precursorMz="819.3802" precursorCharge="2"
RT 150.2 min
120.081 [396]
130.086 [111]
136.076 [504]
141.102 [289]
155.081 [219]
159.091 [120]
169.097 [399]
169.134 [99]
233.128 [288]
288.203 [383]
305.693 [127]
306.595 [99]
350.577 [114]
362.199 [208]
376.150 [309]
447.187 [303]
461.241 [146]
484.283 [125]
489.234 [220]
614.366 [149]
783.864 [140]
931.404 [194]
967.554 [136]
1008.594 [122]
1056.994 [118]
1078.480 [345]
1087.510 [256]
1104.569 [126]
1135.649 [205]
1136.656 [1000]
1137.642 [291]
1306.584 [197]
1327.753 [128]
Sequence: APYDLFENYYSQK, 99%
Elemental formula: C77H104N16O24
Monoisotopic mass: 1636.7409 Da
Matched intensity: 46%
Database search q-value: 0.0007
Protein's organism: Physcomitrium patens
Matched peaks: F immonium at 120.081 | y1-NH3 at 130.086 | Y immonium at 136.076 | a2 at 141.102 | b2 at 169.097 | y3 at 362.199 | internal PYD at 376.150 | b4 at 447.187 | internal PYDL at 489.234 | y12 2+ at 783.864 | y7 at 931.404 | y8 at 1078.480 | y10 at 1306.584

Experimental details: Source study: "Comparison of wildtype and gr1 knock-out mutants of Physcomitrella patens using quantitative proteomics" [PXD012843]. The sample was prepared from Physcomitrium patens. 15N metabolic labelling of protonema, mill homogenisation, SDS extraction, FASP tryptic digestion; nanoLC C18 50 cm gradient on Q Exactive Plus, positive mode, top-12 HCD data-dependent acquisition. The sample: material: protonema; treatment: high light; time: 1 h; mixed genotypes: wild type background (plastid roGFP2 sensor line) and gr1 knockout. The proteins had been digested by trypsin. Tandem mass spectra were obtained by HCD.